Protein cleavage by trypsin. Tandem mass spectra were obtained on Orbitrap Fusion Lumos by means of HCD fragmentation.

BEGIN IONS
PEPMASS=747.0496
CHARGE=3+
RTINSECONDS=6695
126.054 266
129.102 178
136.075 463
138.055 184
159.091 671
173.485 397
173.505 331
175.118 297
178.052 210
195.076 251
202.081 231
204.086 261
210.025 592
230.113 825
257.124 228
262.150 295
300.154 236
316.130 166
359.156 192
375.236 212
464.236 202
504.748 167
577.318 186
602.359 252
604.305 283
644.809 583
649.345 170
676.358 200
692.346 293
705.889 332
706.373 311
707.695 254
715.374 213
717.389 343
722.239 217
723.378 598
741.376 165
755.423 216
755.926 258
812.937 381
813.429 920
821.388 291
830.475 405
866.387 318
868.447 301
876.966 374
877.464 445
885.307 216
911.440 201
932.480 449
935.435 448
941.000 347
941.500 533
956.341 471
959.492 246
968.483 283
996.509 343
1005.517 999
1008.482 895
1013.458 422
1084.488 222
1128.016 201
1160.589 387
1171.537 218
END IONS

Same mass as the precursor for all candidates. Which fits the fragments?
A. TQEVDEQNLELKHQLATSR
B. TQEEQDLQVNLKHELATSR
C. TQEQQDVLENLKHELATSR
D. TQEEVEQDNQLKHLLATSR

Choice C, TQEQQDVLENLKHELATSR. Tally of matched b and y ions: 6 for A, 9 for B, 13 for C and 6 for D.

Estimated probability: 99%
Explained peaks: {"y1": 175.118, "b2": 230.113, "y2": 262.150, "b3": 359.156, "y11++": 649.345, "y6": 676.358, "y12++": 705.889, "prec-NH3+++": 741.376, "y13++": 755.423, "y13++ M+1": 755.926, "y14++": 812.937, "y7": 813.429, "y15-NH3++": 868.447, "y15++": 876.966, "y15++ M+1": 877.464, "y16-NH3++": 932.480, "y16++": 941.000, "y16++ M+1": 941.500, "y17-H2O++": 996.509, "y17++": 1005.517}
Probably mixed in: TATEEWGTEDWNEDLSETK, charge 3, m/z 747.65; its peaks: y4 464.236, y5 577.318, y6 692.346, y7 821.388, y8 935.435